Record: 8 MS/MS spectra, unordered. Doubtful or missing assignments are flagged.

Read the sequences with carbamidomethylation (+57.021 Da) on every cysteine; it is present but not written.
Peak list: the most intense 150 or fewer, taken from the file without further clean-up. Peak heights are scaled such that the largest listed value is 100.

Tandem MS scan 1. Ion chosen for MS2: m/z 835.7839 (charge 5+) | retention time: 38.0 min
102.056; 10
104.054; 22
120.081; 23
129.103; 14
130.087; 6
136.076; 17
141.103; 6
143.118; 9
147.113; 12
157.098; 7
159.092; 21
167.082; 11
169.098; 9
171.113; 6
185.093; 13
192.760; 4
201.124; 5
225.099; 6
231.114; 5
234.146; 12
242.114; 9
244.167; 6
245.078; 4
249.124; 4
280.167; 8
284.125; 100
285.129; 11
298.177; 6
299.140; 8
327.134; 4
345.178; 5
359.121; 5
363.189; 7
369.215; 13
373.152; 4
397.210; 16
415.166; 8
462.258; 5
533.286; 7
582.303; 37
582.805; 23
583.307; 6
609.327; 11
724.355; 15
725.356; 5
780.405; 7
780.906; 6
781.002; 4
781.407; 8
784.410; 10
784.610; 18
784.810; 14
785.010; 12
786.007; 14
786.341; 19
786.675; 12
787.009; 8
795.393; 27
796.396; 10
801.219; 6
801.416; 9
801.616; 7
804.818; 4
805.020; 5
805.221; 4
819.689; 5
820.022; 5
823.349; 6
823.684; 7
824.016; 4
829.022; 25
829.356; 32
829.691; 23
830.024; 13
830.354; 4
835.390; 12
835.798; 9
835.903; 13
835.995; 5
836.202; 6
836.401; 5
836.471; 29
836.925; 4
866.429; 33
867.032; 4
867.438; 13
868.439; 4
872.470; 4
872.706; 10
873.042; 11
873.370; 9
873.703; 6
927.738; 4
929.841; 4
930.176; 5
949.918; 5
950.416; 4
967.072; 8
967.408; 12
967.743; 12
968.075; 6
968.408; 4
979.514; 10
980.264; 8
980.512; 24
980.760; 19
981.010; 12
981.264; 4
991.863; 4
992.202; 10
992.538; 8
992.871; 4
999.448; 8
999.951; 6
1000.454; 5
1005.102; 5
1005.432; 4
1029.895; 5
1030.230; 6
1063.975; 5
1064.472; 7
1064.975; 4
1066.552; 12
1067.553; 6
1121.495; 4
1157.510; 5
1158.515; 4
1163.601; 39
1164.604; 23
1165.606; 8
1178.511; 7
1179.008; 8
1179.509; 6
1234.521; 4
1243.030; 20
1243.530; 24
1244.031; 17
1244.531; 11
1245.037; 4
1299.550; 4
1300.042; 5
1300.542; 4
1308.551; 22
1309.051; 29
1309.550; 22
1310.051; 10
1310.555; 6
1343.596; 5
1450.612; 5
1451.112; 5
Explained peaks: 147.113 y_1, 234.146 y_2, 363.189 y_3, 462.258 y_4, 609.327 y_5, 724.355 y_6, 795.393 y_7, 866.429 y_8, 979.514 y_9, 1066.552 y_10, 1163.601 y_11, 582.303 y_11(2+), 780.405 y_15(2+), 949.918 b_15(2+), 999.448 b_16(2+), 1063.975 b_17(2+), 1178.511 b_19(2+), 786.007 b_19(3+), 1243.030 b_20(2+), 829.022 b_20(3+), 1308.551 b_21(2+), 872.706 b_21(3+), 967.072 b_24(3+), 1343.596 b_35(3+), 129.103 y_1-18, 130.087 y_1-17, 345.178 y_3-18, 1234.521 b_20-17(2+), 1299.550 b_21-18(2+), 141.103 int. PA-28, 157.098 int. PS-28, 167.082 int. PS-18, 169.098 int. PA, 185.093 int. PS, 201.124 int. SL, 225.099 int. SH, 245.078 int. DE, 280.167 int. LPS-18, 284.125 int. PAD, 298.177 int. LPS, 359.121 int. END, 369.215 int. PSLA, 397.210 int. PADL, 415.166 int. MPAD, 102.056 immonium E, 104.054 immonium M, 120.081 immonium F, 285.129 int. PAD isotope, 582.805 y_11(2+) isotope, 583.307 y_11(2+) 2nd isotope, 725.356 y_6 isotope, 780.906 y_15(2+) isotope, 781.407 y_15(2+) 2nd isotope, 786.341 b_19(3+) isotope, 786.675 b_19(3+) 2nd isotope, 787.009 b_19(3+) 3rd isotope, 796.396 y_7 isotope, 829.356 b_20(3+) isotope, 829.691 b_20(3+) 2nd isotope, 830.024 b_20(3+) 3rd isotope, 867.438 y_8 isotope, 868.439 y_8 2nd isotope, 873.042 b_21(3+) isotope, 873.370 b_21(3+) 2nd isotope, 873.703 b_21(3+) 3rd isotope, 950.416 b_15(2+) isotope, 967.408 b_24(3+) isotope, 967.743 b_24(3+) 2nd isotope, 968.075 b_24(3+) 3rd isotope, 999.951 b_16(2+) isotope, 1000.454 b_16(2+) 2nd isotope, 1064.472 b_17(2+) isotope, 1064.975 b_17(2+) 2nd isotope, 1067.553 y_10 isotope, 1164.604 y_11 isotope, 1165.606 y_11 2nd isotope, 1179.008 b_19(2+) isotope, 1179.509 b_19(2+) 2nd isotope, 1243.530 b_20(2+) isotope, 1244.031 b_20(2+) 2nd isotope, 1244.531 b_20(2+) 3rd isotope, 1300.042 b_21-18(2+) isotope, 1300.542 b_21-18(2+) 2nd isotope, 1309.051 b_21(2+) isotope, 1309.550 b_21(2+) 2nd isotope, 1310.051 b_21(2+) 3rd isotope
Rank 1: (+43.01)-CCEKPLLEKSHCIAEVENDEMPADLPSLAADFVESK
Chance of being right: 90%
Bonds covered: 18 of 35; From protein: Albumin (ALB, P02768); Residues: 302-337; Taxon: Homo sapiens; Neutral mass: 4173.883 Da

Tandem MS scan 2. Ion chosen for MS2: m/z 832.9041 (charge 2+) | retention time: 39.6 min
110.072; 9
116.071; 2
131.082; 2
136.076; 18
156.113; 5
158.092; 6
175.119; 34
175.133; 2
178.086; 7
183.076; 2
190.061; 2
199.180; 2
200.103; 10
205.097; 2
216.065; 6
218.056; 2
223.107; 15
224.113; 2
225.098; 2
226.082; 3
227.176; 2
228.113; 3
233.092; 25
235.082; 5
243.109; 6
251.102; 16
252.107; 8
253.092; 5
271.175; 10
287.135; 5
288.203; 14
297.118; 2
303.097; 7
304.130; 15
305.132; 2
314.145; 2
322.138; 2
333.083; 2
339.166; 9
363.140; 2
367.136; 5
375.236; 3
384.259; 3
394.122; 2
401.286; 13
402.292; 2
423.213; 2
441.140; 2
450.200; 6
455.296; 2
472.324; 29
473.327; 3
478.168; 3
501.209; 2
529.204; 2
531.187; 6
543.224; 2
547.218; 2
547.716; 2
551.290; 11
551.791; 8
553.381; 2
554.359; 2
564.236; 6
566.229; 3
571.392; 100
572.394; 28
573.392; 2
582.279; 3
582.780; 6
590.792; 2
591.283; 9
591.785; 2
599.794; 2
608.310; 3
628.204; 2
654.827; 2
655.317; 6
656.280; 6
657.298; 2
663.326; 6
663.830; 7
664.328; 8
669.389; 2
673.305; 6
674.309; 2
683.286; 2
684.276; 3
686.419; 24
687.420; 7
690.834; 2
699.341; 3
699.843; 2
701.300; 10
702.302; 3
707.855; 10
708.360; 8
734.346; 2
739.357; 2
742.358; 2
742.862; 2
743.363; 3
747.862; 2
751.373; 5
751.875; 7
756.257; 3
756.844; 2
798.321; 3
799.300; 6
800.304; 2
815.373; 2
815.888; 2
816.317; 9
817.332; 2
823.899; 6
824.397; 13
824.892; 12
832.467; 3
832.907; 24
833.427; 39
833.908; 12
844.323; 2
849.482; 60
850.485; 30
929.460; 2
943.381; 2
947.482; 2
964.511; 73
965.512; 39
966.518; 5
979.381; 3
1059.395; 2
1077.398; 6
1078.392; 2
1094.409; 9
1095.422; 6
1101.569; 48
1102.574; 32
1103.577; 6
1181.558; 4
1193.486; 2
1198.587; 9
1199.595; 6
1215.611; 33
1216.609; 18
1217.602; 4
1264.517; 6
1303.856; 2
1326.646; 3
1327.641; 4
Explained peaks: 175.119 y_1, 288.203 y_2, 401.286 y_3, 472.324 y_4, 571.392 y_5, 686.419 y_6, 849.482 y_7, 964.511 y_8, 1101.569 y_9, 551.290 y_9(2+), 1215.611 y_10, 608.310 y_10(2+), 707.855 y_12(2+), 751.373 y_13(2+), 251.102 b_2, 322.138 b_3, 450.200 b_4, 564.236 b_5, 701.300 b_6, 979.381 b_8, 1094.409 b_9, 1193.486 b_10, 1264.517 b_11, 158.092 y_1-17, 271.175 y_2-17, 384.259 y_3-17, 455.296 y_4-17, 669.389 y_6-17, 947.482 y_8-17, 1198.587 y_10-17, 599.794 y_10-17(2+), 1326.646 y_11-17, 663.830 y_11-17(2+), 699.341 y_12-17(2+), 742.862 y_13-17(2+), 233.092 b_2-18, 304.130 b_3-18, 547.218 b_5-17, 683.286 b_6-18, 684.276 b_6-17, 798.321 b_7-18, 799.300 b_7-17, 1077.398 b_9-17, 223.107 a_2, 673.305 a_6, 823.899 p-18(2+), 824.397 p-17(2+), 832.907 p(2+), 199.180 int. LL-28, 200.103 int. AQ, 224.113 int. NH-28, 225.098 int. HD-28, 227.176 int. LL, 243.109 int. QN, 252.107 int. NH, 253.092 int. HD, 287.135 int. SAQ, 314.145 int. AQN, 367.136 int. NHD, 394.122 int. DYD, 531.187 int. HDYD, 110.072 immonium H, 136.076 immonium Y, 305.132 b_3-18 isotope, 402.292 y_3 isotope, 473.327 y_4 isotope, 551.791 y_9(2+) isotope, 572.394 y_5 isotope, 573.392 y_5 2nd isotope, 664.328 y_11-17(2+) isotope, 674.309 a_6 isotope, 687.420 y_6 isotope, 699.843 y_12-17(2+) isotope, 702.302 b_6 isotope, 708.360 y_12(2+) isotope, 743.363 y_13-17(2+) isotope, 751.875 y_13(2+) isotope, 800.304 b_7-17 isotope, 824.892 p-17(2+) isotope, 850.485 y_7 isotope, 965.512 y_8 isotope, 966.518 y_8 2nd isotope, 1095.422 b_9 isotope, 1102.574 y_9 isotope, 1103.577 y_9 2nd isotope, 1199.595 y_10-17 isotope, 1216.609 y_10 isotope, 1217.602 y_10 2nd isotope
Rank 1: YSAQNHDYDVALLR
Chance of being right: 99%
Bonds covered: 13 of 13; From protein: Transmembrane protease serine 5 (TMPRSS5, Q9H3S3); Residues: 300-313; Taxon: Homo sapiens; Neutral mass: 1663.794 Da

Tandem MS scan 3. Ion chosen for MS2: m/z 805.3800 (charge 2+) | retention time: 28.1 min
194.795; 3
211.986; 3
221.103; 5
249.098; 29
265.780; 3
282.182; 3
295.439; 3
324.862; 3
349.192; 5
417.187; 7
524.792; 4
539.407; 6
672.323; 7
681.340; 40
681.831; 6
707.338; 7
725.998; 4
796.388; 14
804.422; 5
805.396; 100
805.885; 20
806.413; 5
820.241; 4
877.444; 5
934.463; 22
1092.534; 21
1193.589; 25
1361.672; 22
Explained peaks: 349.192 y_3, 707.338 y_6, 877.444 y_8, 934.463 y_9, 1092.534 y_11, 1193.589 y_12, 1361.672 y_14, 681.340 y_14(2+), 249.098 b_2, 417.187 b_4, 221.103 a_2
Rank 1: (-17.03)-QHPATGTGAVQTEAMK
Chance of being right: 90%
Bonds covered: 7 of 15; From protein: Caprin-1 (CAPRIN1, Q14444); Residues: 40-55; Taxon: Homo sapiens; Neutral mass: 1608.745 Da

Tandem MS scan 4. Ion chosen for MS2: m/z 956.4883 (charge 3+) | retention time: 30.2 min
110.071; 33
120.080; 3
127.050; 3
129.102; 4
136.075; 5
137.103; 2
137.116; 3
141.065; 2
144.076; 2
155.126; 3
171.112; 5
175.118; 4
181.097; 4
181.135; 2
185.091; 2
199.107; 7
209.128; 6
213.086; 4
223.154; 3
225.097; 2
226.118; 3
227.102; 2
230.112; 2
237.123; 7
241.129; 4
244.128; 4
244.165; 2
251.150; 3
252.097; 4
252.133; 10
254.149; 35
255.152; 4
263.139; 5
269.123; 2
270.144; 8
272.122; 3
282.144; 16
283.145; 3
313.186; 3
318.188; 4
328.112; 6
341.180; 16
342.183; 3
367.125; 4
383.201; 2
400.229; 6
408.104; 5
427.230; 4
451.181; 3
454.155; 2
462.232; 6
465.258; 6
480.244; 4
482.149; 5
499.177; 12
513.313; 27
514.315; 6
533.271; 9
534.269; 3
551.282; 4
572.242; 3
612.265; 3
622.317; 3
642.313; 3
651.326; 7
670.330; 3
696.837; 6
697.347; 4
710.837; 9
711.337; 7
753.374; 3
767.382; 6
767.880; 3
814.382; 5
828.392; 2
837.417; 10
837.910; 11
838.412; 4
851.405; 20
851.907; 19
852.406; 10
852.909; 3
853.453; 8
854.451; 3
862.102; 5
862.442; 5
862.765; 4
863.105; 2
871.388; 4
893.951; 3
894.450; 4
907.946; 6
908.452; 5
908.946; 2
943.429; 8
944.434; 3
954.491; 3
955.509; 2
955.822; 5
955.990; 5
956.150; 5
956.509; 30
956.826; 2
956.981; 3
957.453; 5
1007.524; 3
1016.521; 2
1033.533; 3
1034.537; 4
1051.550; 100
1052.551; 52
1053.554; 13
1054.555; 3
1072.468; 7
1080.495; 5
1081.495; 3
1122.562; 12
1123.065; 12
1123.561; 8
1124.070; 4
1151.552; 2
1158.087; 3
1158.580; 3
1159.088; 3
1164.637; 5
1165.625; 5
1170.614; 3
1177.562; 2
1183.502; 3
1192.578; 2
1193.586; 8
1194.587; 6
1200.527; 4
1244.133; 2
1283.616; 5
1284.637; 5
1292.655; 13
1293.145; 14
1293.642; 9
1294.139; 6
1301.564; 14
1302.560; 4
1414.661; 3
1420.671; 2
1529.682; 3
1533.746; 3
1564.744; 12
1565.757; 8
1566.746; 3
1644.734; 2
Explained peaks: 175.118 y_1, 400.229 y_3, 513.313 y_4, 853.453 y_7, 427.230 y_7(2+), 954.491 y_8, 1051.550 y_9, 1164.637 y_10, 837.417 y_15(2+), 1016.521 y_18(2+), 1122.562 y_20(2+), 1158.087 y_21(2+), 1193.586 y_22(2+), 1244.133 y_23(2+), 1292.655 y_24(2+), 862.102 y_24(3+), 533.271 b_10(2+), 383.201 y_3-17, 1033.533 y_9-18, 1034.537 y_9-17, 1007.524 y_18-18(2+), 1177.562 b_11-17, 226.118 int. TAA-18, 244.128 int. TAA, 252.133 int. PTA-18, 270.144 int. PTA, 341.180 int. PDK, 551.282 int. PQDLP, 110.071 immonium H, 342.183 int. PDK isotope, 514.315 y_4 isotope, 854.451 y_7 isotope, 862.442 y_24(3+) isotope, 1052.551 y_9 isotope, 1053.554 y_9 2nd isotope, 1054.555 y_9 3rd isotope, 1123.065 y_20(2+) isotope, 1123.561 y_20(2+) 2nd isotope, 1124.070 y_20(2+) 3rd isotope, 1158.580 y_21(2+) isotope, 1159.088 y_21(2+) 2nd isotope
Rank 1: (+42.01)-QLPTAAPDKTEVTGDHIPTPQDLPQR
Chance of being right: 90%
Bonds covered: 15 of 25; From protein: cAMP-regulated phosphoprotein 19 (ARPP19, P56211); Residues: 76-101; Taxon: Homo sapiens; Neutral mass: 2866.443 Da

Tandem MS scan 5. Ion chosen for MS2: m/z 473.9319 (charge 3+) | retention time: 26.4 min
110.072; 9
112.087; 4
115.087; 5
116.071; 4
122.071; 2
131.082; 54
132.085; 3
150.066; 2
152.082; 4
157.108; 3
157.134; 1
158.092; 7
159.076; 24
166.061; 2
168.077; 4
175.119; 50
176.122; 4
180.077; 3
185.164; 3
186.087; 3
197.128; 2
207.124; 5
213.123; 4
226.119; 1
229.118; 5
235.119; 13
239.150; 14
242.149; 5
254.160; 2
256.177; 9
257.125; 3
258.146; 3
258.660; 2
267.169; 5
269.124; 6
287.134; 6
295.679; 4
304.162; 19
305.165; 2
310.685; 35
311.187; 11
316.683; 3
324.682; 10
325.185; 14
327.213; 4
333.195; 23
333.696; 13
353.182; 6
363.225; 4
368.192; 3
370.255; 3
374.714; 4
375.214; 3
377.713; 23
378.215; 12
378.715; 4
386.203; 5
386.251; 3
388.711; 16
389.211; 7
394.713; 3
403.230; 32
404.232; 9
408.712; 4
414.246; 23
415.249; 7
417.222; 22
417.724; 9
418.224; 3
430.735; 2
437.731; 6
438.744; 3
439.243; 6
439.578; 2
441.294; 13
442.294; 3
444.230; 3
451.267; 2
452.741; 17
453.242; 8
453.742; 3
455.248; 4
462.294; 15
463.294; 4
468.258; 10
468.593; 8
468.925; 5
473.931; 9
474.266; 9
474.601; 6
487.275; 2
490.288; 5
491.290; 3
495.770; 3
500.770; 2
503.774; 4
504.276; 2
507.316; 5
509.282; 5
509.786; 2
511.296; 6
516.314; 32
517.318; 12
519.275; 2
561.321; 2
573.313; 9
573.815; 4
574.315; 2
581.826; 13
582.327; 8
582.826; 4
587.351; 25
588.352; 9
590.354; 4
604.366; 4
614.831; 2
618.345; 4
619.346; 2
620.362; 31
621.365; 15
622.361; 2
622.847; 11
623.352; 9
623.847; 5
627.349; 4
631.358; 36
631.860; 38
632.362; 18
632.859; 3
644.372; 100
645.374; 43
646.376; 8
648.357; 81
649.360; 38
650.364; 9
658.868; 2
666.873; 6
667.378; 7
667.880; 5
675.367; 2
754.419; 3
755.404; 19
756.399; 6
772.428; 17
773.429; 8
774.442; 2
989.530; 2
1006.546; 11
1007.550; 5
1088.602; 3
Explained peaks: 175.119 y_1, 304.162 y_2, 403.230 y_3, 516.314 y_4, 258.660 y_4(2+), 587.351 y_5, 644.372 y_6, 772.428 y_7, 455.248 y_8(2+), 1006.546 y_9, 503.774 y_9(2+), 581.826 y_10(2+), 631.358 y_11(2+), 666.873 y_12(2+), 159.076 b_2, 258.146 b_3, 414.246 b_4, 511.296 b_5, 648.357 b_6, 324.682 b_6(2+), 388.711 b_7(2+), 417.222 b_8(2+), 452.741 b_9(2+), 509.282 b_10(2+), 157.108 y_1-18, 158.092 y_1-17, 287.134 y_2-17, 386.203 y_3-17, 627.349 y_6-17, 754.419 y_7-18, 755.404 y_7-17, 377.713 y_7-18(2+), 573.313 y_10-17(2+), 622.847 y_11-17(2+), 408.712 b_8-17(2+), 444.230 b_9-17(2+), 500.770 b_10-17(2+), 614.831 b_12-17(2+), 131.082 a_2, 386.251 a_4, 620.362 a_6, 468.258 p-17(3+), 473.931 p(3+), 186.087 int. QG, 207.124 int. PH-28, 229.118 int. VE, 235.119 int. PH, 242.149 int. GAL, 254.160 int. RP, 256.177 int. VR, 257.125 int. QGA, 327.213 int. AVR, 490.288 int. VRPH, 519.275 int. RPHQ, 110.072 immonium H, 112.087 immonium R-17, 132.085 a_2 isotope, 176.122 y_1 isotope, 305.165 y_2 isotope, 378.215 y_7-18(2+) isotope, 378.715 y_7-18(2+) 2nd isotope, 389.211 b_7(2+) isotope, 404.232 y_3 isotope, 415.249 b_4 isotope, 417.724 b_8(2+) isotope, 418.224 b_8(2+) 2nd isotope, 453.242 b_9(2+) isotope, 453.742 b_9(2+) 2nd isotope, 468.593 p-17(3+) isotope, 468.925 p-17(3+) 2nd isotope, 474.266 p(3+) isotope, 474.601 p(3+) 2nd isotope, 491.290 int. VRPH isotope, 504.276 y_9(2+) isotope, 509.786 b_10(2+) isotope, 517.318 y_4 isotope, 573.815 y_10-17(2+) isotope, 574.315 y_10-17(2+) 2nd isotope, 582.327 y_10(2+) isotope, 582.826 y_10(2+) 2nd isotope, 588.352 y_5 isotope, 621.365 a_6 isotope, 623.352 y_11-17(2+) isotope, 631.860 y_11(2+) isotope, 632.362 y_11(2+) 2nd isotope, 632.859 y_11(2+) 3rd isotope, 645.374 y_6 isotope, 646.376 y_6 2nd isotope, 649.360 b_6 isotope, 650.364 b_6 2nd isotope, 667.378 y_12(2+) isotope, 667.880 y_12(2+) 2nd isotope, 773.429 y_7 isotope, 1007.550 y_9 isotope
Rank 1: SAVRPHQGALVER
Chance of being right: 99%
Bonds covered: 12 of 12; From protein: Transmembrane protease serine 5 (TMPRSS5, Q9H3S3); Residues: 281-293; Taxon: Homo sapiens; Neutral mass: 1418.774 Da

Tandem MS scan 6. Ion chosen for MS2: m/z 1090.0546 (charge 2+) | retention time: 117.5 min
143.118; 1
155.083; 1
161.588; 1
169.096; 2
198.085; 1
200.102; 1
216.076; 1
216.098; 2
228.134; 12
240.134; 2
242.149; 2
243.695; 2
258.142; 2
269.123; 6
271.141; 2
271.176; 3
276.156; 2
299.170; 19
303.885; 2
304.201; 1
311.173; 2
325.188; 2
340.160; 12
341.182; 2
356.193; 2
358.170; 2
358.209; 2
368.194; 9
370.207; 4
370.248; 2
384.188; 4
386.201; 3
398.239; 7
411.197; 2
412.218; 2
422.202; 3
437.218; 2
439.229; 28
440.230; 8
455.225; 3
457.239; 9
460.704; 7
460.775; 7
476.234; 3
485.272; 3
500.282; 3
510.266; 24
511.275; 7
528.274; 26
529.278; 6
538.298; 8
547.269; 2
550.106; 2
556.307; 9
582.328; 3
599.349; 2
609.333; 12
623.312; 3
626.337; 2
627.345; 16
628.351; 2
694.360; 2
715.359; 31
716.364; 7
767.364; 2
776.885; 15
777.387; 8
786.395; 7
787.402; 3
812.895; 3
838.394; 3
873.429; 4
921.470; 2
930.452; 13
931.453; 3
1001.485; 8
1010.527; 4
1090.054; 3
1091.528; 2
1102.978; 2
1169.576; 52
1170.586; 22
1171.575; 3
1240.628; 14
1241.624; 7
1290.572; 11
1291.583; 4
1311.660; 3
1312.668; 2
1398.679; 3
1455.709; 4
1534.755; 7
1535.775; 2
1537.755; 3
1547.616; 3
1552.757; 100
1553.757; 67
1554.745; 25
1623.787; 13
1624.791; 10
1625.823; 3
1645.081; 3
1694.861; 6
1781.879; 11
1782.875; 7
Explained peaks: 276.156 y_2, 476.234 y_4, 547.269 y_5, 715.359 y_7, 786.395 y_8, 873.429 y_9, 930.452 y_10, 1001.485 y_11, 1169.576 y_13, 1240.628 y_14, 1311.660 y_15, 1398.679 y_16, 1455.709 y_17, 1552.757 y_18, 776.885 y_18(2+), 1623.787 y_19, 1781.879 y_21, 228.134 b_3, 299.170 b_4, 398.239 b_5, 485.272 b_6, 556.307 b_7, 627.345 b_8, 1010.527 b_13, 258.142 y_2-18, 1534.755 y_18-18, 538.298 b_7-18, 609.333 b_8-18, 921.470 b_12-18, 271.176 a_4, 599.349 a_8, 1090.054 p(2+), 155.083 int. PG, 169.096 int. AP, 198.085 int. GSA-18, 200.102 int. AAG, 216.098 int. GSA, 240.134 int. AAP, 242.149 int. AVA, 311.173 int. AAPA, 384.188 int. PGSAA, 455.225 int. PAAGSA, 628.351 b_8 isotope, 716.364 y_7 isotope, 777.387 y_18(2+) isotope, 787.402 y_8 isotope, 931.453 y_10 isotope, 1170.586 y_13 isotope, 1241.624 y_14 isotope, 1312.668 y_15 isotope, 1553.757 y_18 isotope, 1624.791 y_19 isotope, 1782.875 y_21 isotope
Rank 1: GAVAVSAAPGSAAPAAGSAPAAAEEK
Chance of being right: 99%
Bonds covered: 19 of 25; From protein: Large ribosomal subunit protein P2 (RPLP2, P05387); Residues: 69-94; Taxon: Homo sapiens; Neutral mass: 2178.095 Da

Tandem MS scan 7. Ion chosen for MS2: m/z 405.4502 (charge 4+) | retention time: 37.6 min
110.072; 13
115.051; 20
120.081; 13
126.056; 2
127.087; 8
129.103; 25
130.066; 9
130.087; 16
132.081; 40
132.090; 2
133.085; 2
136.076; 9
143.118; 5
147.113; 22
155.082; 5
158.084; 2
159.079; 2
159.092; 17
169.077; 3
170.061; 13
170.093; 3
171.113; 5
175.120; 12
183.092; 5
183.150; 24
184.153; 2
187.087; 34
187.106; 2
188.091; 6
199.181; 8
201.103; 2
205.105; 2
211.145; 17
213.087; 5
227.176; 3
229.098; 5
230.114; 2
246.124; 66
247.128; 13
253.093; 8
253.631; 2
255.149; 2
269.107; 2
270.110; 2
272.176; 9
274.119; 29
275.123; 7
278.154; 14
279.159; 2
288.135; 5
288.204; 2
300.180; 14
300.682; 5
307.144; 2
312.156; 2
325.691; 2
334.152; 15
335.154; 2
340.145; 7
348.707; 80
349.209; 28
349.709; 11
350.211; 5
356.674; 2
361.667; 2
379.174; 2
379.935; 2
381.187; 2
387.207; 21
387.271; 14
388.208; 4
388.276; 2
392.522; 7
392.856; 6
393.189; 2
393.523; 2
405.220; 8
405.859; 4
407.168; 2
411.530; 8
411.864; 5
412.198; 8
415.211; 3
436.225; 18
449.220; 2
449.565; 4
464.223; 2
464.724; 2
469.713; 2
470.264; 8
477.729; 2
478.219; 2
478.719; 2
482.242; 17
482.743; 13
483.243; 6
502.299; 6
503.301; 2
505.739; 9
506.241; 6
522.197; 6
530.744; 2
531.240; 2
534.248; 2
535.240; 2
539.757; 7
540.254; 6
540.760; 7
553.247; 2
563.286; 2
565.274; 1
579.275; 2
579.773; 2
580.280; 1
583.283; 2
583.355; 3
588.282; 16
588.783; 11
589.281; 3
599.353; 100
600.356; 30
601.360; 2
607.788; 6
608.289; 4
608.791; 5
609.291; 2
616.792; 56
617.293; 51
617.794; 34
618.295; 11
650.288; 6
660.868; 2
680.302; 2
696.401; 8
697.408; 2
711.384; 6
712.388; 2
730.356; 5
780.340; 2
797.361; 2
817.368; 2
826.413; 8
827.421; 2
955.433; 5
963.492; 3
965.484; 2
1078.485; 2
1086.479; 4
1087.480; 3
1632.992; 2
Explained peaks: 147.113 y_1, 278.154 y_2, 436.225 y_4, 583.283 y_5, 711.384 y_6, 826.413 y_7, 482.242 y_8(2+), 1078.485 y_9, 539.757 y_9(2+), 588.282 y_10(2+), 392.522 y_10(3+), 616.792 y_11(2+), 411.530 y_11(3+), 449.220 y_12(3+), 274.119 b_2, 387.207 b_3, 129.103 y_1-18, 130.087 y_1-17, 565.274 y_5-18, 530.744 y_9-18(2+), 579.275 y_10-18(2+), 579.773 y_10-17(2+), 607.788 y_11-18(2+), 246.124 a_2, 270.110 int. GPD, 381.187 int. HDK, 407.168 int. GPDH, 110.072 immonium H, 120.081 immonium F, 159.092 immonium W, 247.128 a_2 isotope, 275.123 b_2 isotope, 279.159 y_2 isotope, 388.208 b_3 isotope, 392.856 y_10(3+) isotope, 393.189 y_10(3+) 2nd isotope, 393.523 y_10(3+) 3rd isotope, 411.864 y_11(3+) isotope, 482.743 y_8(2+) isotope, 483.243 y_8(2+) 2nd isotope, 540.254 y_9(2+) isotope, 540.760 y_9(2+) 2nd isotope, 580.280 y_10-17(2+) isotope, 588.783 y_10(2+) isotope, 589.281 y_10(2+) 2nd isotope, 608.289 y_11-18(2+) isotope, 608.791 y_11-18(2+) 2nd isotope, 609.291 y_11-18(2+) 3rd isotope, 617.293 y_11(2+) isotope, 617.794 y_11(2+) 2nd isotope, 618.295 y_11(2+) 3rd isotope, 712.388 y_6 isotope, 827.421 y_7 isotope
Rank 1: SWIGPDHDKFSAMK
Chance of being right: 99%
Bonds covered: 11 of 13; From protein: Glucosidase 2 subunit beta (PRKCSH, P14314); Residues: 451-464; Taxon: Homo sapiens; Neutral mass: 1617.772 Da

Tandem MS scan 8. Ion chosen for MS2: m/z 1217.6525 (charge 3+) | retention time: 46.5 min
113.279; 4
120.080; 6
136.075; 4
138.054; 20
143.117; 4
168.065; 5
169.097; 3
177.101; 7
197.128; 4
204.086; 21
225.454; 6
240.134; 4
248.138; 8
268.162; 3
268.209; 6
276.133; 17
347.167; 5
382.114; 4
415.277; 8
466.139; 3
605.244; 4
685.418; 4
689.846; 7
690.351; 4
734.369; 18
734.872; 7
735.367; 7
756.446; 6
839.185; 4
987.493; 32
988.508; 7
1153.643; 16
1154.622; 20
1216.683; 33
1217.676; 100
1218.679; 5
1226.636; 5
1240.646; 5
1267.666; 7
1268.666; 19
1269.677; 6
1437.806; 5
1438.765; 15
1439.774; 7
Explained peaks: 1154.622 b_9-18, 1268.666 b_10-17, 1240.646 b_21-18(2+), 120.080 immonium F, 136.075 immonium Y, 1269.677 b_10-17 isotope
Rank 1: (+42.01)-FLIMRTRPDLVQEVTARDAKDKIRYMDAEK
Chance of being right: 60%
Neutral mass: 3649.936 Da

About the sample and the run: Taxonomy: Homo sapiens. Fragmentation = HCD.